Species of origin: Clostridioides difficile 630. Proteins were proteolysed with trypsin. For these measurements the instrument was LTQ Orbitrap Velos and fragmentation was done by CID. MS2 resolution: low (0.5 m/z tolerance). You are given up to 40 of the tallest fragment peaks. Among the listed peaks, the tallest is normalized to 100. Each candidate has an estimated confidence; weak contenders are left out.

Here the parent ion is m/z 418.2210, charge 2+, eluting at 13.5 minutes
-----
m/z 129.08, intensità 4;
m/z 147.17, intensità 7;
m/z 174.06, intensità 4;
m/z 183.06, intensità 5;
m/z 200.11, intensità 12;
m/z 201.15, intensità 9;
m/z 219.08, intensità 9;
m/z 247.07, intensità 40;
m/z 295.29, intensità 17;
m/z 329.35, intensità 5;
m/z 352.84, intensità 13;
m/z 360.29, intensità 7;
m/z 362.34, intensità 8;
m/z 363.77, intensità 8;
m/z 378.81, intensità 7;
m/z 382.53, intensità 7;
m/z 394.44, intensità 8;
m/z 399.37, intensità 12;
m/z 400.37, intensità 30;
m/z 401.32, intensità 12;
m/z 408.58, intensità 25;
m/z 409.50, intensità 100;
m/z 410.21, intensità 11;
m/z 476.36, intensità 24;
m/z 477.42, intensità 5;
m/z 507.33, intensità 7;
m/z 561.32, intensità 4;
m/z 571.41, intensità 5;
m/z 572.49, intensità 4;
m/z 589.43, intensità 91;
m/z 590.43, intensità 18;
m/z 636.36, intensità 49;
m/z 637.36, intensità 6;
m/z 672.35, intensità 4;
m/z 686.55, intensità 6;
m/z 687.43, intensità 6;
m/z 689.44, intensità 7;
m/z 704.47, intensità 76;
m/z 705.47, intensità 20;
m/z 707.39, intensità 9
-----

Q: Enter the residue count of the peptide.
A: Its length is 7 residues.

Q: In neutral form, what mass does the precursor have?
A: Take the m/z, subtract 1.00728, multiply what remains by 2, and you get 834.427 Da.

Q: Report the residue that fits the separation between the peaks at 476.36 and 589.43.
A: They sit 113.07 apart, and that matches leucine or isoleucine (L/I) (residue mass 113.08).

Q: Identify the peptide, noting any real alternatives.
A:
#1 MDLNSKK [high]

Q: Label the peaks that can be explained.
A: 129.08 -> y1-H2O, 147.17 -> y1, 219.08 -> a2, 247.07 -> b2, 295.29 -> y5++, 352.84 -> y6++, 360.29 -> b3, 362.34 -> y3, 409.50 -> precursor-H2O++, 476.36 -> y4, 477.42 -> y4 isotope, 561.32 -> b5, 571.41 -> y5-H2O, 589.43 -> y5, 590.43 -> y5 isotope, 672.35 -> b6-NH3, 686.55 -> y6-H2O, 687.43 -> y6-NH3, 689.44 -> b6, 704.47 -> y6, 705.47 -> y6 isotope

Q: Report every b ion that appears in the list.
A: b2, b3, b5 and b6.

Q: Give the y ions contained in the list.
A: y1, y3, y4, y5 and y6.